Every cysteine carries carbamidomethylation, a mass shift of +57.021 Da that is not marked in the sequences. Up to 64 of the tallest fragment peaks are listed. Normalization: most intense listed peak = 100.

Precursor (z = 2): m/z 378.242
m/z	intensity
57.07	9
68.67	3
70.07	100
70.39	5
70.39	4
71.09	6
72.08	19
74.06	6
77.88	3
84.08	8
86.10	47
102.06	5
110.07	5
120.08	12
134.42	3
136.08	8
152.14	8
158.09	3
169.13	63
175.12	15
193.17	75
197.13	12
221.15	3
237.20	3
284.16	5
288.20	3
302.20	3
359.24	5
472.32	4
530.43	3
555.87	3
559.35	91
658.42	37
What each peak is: 175.12 y1 +R, 288.20 y2 +L, 359.24 y3 +A, 472.32 y4 +L, 559.35 y5 +S, 658.42 y6 +V, 197.13 b2 +PV, 284.16 b3 +S, 158.09 y1-NH3, 169.13 a2, 70.07 immonium P, 72.08 immonium V, 86.10 immonium L/I
Candidates: {"PVSLALR": 0.99}
Mods: none | Formula: C34H62N10O9 | Share of listed intensity explained: 70% | Source protein: ATP synthase subunit a (atpB, Q9HT14) | Location: 215-221 | Taxon: Pseudomonas aeruginosa | Observed mass: 754.469 Da | Residues the ladder does not order: none

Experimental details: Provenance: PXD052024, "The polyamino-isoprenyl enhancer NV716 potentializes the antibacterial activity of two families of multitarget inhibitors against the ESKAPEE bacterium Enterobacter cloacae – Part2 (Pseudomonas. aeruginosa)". The sample originates from Pseudomonas aeruginosa BWHPSA046. Conditions of this sample: strain: PAO1; material: total cell lysate; extract: streptavidin enrichment of desthiobiotin-clicked proteins. Protein digestion was performed with trypsin. Run on Q Exactive Plus. Fragment peaks have been charge-reduced to 1+ wherever their charge could be determined.